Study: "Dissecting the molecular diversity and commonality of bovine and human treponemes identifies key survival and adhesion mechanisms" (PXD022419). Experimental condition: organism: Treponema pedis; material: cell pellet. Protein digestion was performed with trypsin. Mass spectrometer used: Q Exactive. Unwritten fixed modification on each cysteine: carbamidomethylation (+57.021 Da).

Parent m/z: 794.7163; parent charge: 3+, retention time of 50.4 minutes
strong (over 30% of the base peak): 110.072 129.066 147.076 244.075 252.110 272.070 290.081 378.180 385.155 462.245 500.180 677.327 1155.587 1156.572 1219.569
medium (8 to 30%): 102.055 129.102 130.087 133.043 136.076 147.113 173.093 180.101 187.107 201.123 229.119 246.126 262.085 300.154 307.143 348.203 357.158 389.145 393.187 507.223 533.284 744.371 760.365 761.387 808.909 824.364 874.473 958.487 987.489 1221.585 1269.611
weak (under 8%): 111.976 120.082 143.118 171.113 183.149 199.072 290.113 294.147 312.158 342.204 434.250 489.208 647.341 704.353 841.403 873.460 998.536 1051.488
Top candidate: ECIDLAPLHNPANIM(+15.99)GIEACK (prob. 0.90)
Mods: oxidation on M15; Formula: C100H164N28O33S3; Monoisotopic mass: 2381.1178 Da; Matched intensity: 64%; Bond coverage: 9 of 20; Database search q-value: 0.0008; Measured neutral mass: 2381.127 Da
Explained peaks: 147.113 = y1+ | 307.143 = y2+ | 378.180 = y3+ | 507.223 = y4+ | 677.327 = y6+ | 824.364 = y7+ | 1051.488 = y9+ | 1219.569 = y11+ | 290.081 = b2+ | 129.102 = y1-H2O+ | 130.087 = y1-NH3+ | 489.208 = y4-H2O+ | 760.365 = y7-CH4SO+ | 987.489 = y9-CH4SO+ | 1155.587 = y11-CH4SO+ | 272.070 = b2-H2O+ | 385.155 = b3-H2O+ | 500.180 = b4-H2O+ | 102.055 = a1+ | 262.085 = a2+ | 143.118 = int(GI-CO) | 171.113 = int(GI) | 201.123 = int(ID-CO) | 229.119 = int(ID) | 252.110 = int(HN) | 300.154 = int(DLA) | 342.204 = int(IDL) | 348.203 = int(PLH) | 462.245 = int(PLHN) | 110.072 = immonium H | 133.043 = immonium C(cam)